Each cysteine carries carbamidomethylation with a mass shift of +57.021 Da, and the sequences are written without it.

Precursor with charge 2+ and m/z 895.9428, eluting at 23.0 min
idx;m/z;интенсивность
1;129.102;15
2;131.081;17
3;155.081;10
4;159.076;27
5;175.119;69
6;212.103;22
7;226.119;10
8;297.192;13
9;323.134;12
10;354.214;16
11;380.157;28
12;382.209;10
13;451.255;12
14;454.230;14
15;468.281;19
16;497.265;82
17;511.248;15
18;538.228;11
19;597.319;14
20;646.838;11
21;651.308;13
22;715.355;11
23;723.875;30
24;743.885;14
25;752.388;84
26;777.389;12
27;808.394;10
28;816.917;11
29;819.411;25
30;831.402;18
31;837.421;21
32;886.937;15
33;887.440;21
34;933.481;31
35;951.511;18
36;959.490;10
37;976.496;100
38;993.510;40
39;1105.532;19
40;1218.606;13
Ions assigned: y1 +R = 175.119; y3 +HR = 468.281; y4 +E = 597.319; y8++ = 497.265; y11++ +GLE = 646.838; y13++ +PG = 723.875; y14++ +G = 752.388; b2 +SA = 159.076; y3-NH3 = 451.255; y8-NH3 = 976.496; y9-NH3 = 1105.532; y13-NH3++ = 715.355; y15-NH3++ = 808.394; b7-H2O = 538.228; b8-H2O = 651.308; a2 = 131.081; prec-H2O++ = 886.937; GP internal = 155.081; GPG internal = 212.103; PGGLE internal = 454.230; prec-H2O++ M+1 = 887.440
Putative peptide: SAEGPGGLEPGLEEHRR (confident)
Mass error: +0.2 ppm
Cleavages seen: 8 of 16
Precursor neutral mass: 1789.871 Da
Stretches of unproven order: S1-A2, P5-G6, G7-E9, P10-E13, H15-R16

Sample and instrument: Conditions of this sample: run type: standard. These are HCD spectra. The peptides are synthetic standards.